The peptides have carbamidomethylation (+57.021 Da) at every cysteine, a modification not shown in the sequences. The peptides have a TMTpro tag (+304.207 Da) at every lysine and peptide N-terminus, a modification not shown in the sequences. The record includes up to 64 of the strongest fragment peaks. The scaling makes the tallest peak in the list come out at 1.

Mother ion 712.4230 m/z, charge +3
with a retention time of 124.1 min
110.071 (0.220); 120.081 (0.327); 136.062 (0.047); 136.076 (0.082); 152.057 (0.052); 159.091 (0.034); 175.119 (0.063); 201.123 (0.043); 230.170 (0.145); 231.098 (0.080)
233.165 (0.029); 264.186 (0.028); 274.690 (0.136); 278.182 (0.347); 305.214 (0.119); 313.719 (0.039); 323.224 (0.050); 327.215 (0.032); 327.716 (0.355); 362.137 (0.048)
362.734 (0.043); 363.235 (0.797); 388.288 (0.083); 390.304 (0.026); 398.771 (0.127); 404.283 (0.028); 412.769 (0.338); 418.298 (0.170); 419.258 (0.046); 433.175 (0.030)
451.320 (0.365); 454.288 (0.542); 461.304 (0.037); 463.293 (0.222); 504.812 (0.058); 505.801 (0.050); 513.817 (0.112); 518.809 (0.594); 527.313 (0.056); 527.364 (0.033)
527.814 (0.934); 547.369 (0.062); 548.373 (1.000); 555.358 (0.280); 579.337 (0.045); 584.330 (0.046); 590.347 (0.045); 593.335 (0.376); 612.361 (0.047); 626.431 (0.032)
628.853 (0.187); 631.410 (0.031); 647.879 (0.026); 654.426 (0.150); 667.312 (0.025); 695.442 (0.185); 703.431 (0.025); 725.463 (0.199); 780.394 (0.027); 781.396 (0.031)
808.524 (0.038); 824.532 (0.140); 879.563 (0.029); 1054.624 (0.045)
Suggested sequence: IHVAVTEMAALFPK, 0.99
Modified residues: only the fixed ones; Formula: C87[13C]14H165N19[15N]4O24S; Monoisotopic mass: 2134.2470 Da; Intensity explained: 84%; Bonds covered: 13 of 13; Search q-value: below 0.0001; Protein: ARF GTPase-activating protein GIT2 (GIT2, Q14161); Protein positions: 676-689; Taxon: Homo sapiens; Stretches of unproven order: none
Fragment matches:
110.07 imm. H
120.08 imm. F
201.12 int. VT
231.10 int. TE
274.69 y2^2
278.18 b2^2
305.21 whole tag
327.72 b3^2
362.14 int. TEM
363.24 b4^2
390.30 a1
412.77 b5^2
418.30 b1
433.18 int. TEMA
451.32 y1
454.29 b6-H2O^2
463.29 b6^2
518.81 b7-H2O^2
527.36 a2
527.81 b7^2
548.37 y2
555.36 b2
584.33 b8-H2O^2
593.34 b8^2
626.43 a3
628.85 b9^2
654.43 b3
695.44 y3
725.46 b4
808.52 y4
824.53 b5
879.56 y5
1054.62 b7

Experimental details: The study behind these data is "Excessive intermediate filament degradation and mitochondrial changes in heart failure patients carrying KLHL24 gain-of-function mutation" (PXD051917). Taxonomy: Homo sapiens. The digesting enzyme was trypsin. Spectra from Orbitrap Exploris 480, fragmentation method HCD.